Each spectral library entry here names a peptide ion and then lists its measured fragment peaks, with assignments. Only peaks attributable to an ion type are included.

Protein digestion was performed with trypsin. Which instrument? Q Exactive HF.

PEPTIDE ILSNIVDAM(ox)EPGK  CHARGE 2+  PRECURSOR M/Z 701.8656
301.186; 999 (y3)
199.180; 875 (a2)
129.102; 494 (y1-H2O)
227.176; 475 (b2)
862.398; 445 (y8)
202.082; 426 (int(SN))
315.166; 397 (int(LSN))
763.326; 359 (y7)
798.397; 297 (y8-CH4SO)
200.139; 272 (int(NI-CO))
412.219; 240 (y4-H2O)
204.134; 211 (y2)
147.112; 210 (y1)
201.123; 170 (int(LS))
648.299; 158 (y6)
183.112; 156 (int(LS-H2O))
430.231; 130 (y4)
228.134; 119 (int(NI))
699.329; 118 (y7-CH4SO)
186.124; 107 (y2-H2O)
584.307; 104 (y6-CH4SO)
187.107; 88 (y2-NH3)
541.334; 88 (b5)
Certainty: confident

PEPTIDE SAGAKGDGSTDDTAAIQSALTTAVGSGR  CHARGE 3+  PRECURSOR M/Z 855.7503
748.395; 999 (y8)
1019.550; 935 (y11)
861.480; 792 (y9)
376.194; 645 (y4)
1147.612; 625 (y12)
932.515; 580 (y10)
647.349; 505 (y7)
475.265; 429 (y5)
546.301; 400 (y6)
1130.595; 314 (y12-NH3)
216.097; 271 (b3)
1305.554; 257 (b15)
159.076; 251 (b2)
175.119; 209 (y1)
287.137; 209 (b4)
131.082; 199 (a2)
608.758; 187 (b14-H2O++)
587.276; 176 (b7)
1129.580; 176 (y12-H2O)
573.242; 161 (b13-H2O++)
1260.671; 160 (y13)
565.306; 158 (y12-H2O++)
582.246; 154 (b13++)
947.404; 144 (b11)
198.087; 137 (b3-H2O)
242.150; 132 (int(IQ))
359.166; 129 (y4-NH3)
1062.426; 129 (b12)
617.764; 123 (b14++)
319.171; 122 (y3)
173.092; 117 (int(TA))
269.125; 105 (b4-H2O)
1418.635; 93 (b16)
329.181; 92 (int(IQS))
197.129; 90 (int(LT-H2O))
232.140; 86 (y2)
215.139; 85 (int(LT))
Certainty: confident

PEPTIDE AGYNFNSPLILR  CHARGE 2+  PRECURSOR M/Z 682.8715
136.076; 999 (Y immonium)
120.081; 412 (F immonium)
812.498; 369 (y7)
698.457; 270 (y6)
611.426; 243 (y5)
959.561; 185 (y8)
175.119; 153 (y1)
1073.597; 112 (y9)
278.114; 107 (int(YN))
288.202; 107 (y2)
795.468; 87 (y7-NH3)
176.124; 47 (y1 M+1)
Certainty: confident